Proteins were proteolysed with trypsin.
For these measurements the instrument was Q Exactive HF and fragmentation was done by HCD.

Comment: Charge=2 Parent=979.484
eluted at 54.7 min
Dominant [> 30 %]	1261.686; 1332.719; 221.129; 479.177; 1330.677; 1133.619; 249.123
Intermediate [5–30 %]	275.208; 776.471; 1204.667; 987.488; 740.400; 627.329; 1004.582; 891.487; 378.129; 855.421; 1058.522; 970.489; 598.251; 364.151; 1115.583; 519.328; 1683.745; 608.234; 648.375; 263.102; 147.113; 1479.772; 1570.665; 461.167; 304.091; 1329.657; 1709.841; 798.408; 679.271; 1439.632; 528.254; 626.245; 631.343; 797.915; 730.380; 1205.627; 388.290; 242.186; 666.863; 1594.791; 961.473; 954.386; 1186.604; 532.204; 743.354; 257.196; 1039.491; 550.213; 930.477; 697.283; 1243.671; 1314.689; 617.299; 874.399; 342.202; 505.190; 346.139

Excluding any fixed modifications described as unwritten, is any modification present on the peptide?
No, nothing to report.

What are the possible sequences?
TFDDFAGAEIDKEMLKK, 99%

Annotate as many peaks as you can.
147.113 = y1; 275.208 = y2; 388.290 = y3; 519.328 = y4; 648.375 = y5; 776.471 = y6; 891.487 = y7; 1004.582 = y8; 1133.619 = y9; 1204.667 = y10; 1261.686 = y11; 631.343 = y11++; 1332.719 = y12; 666.863 = y12++; 1479.772 = y13; 740.400 = y13++; 1594.791 = y14; 797.915 = y14++; 1709.841 = y15; 855.421 = y15++; 249.123 = b2; 364.151 = b3; 479.177 = b4; 626.245 = b5; 697.283 = b6; 954.386 = b9; 1439.632 = b13; 1570.665 = b14; 1683.745 = b15; 257.196 = y2-H2O; 1243.671 = y11-H2O; 1314.689 = y12-H2O; 346.139 = b3-H2O; 461.167 = b4-H2O; 608.234 = b5-H2O; 679.271 = b6-H2O; 221.129 = a2; 598.251 = a5; 970.489 = precursor-H2O++; 242.186 = LK internal; 263.102 = FD internal; 378.129 = FDD internal

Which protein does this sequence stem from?
Sugar phosphate isomerase/epimerase (SAMN05192545_3201, A0ABY0UW12, Maribacter dokdonensis), residues 330 to 346 (not unique: other genes encoding it, 1).